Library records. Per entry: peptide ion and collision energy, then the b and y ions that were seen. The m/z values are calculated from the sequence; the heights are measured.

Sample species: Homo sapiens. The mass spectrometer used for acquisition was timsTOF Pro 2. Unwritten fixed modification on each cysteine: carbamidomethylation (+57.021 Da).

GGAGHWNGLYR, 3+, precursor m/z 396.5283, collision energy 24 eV
338.18 616 y2
451.27 494 y3
473.24 976 y7^2
501.75 363 y8^2
508.29 323 y4
537.27 430 y9^2
565.78 313 y10^2
622.33 811 y5
680.29 161 b7
737.31 363 b8
808.41 999 y6

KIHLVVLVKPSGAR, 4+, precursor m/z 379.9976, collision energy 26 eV
379.25 619 b3
390.21 885 y4
414.26 485 y8^2
487.26 980 y5
492.33 771 b4
615.36 685 y6
690.47 752 b6
714.43 609 y7
827.51 999 y8

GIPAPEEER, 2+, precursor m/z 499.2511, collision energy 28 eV
433.20 254 y3
562.25 287 y4
659.30 999 y5
730.34 375 y6
827.39 491 y7

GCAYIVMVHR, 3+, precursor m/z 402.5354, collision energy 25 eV
312.18 782 y2
452.16 425 b4
459.25 699 y7^2
542.29 400 y4
641.36 924 y5
754.44 999 y6

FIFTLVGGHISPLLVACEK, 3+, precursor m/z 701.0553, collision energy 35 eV
436.19 480 y3
465.26 491 y8^2
507.22 508 y4
509.28 547 b4
606.29 547 y5
662.36 999 y12^2
690.87 604 y13^2
719.38 514 y6
721.43 457 b6
740.40 497 y14^2
796.95 739 y15^2
833.49 525 b16^2
847.47 717 y16^2
921.00 931 y17^2
929.51 463 y8
977.55 564 y18^2
978.03 141 b18^2
1016.54 395 y9
1129.63 446 y10
1172.65 282 b11
1479.80 440 y14

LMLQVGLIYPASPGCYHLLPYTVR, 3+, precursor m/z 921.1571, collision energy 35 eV
358.22 453 b3
486.27 226 b4
585.34 492 b5
635.35 492 y5
642.36 123 b6
689.85 999 y11^2
755.45 246 b7
781.89 561 y13^2
817.41 487 y14^2
865.94 295 y15^2
868.53 310 b8
947.47 468 y16^2
1004.01 350 y17^2
1007.52 418 b18^2
1031.60 615 b9
1060.55 280 y18^2
1089.06 502 y19^2
1138.60 492 y20^2
1202.63 541 y21^2
1286.72 344 b12
1378.69 694 y11

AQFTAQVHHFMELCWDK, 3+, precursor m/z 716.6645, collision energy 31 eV
448.22 798 y3
701.81 999 y10^2
751.34 562 y11^2
815.37 495 y12^2
850.89 714 y13^2
901.41 210 y14^2
974.95 739 y15^2
1038.97 949 y16^2
1265.54 243 y9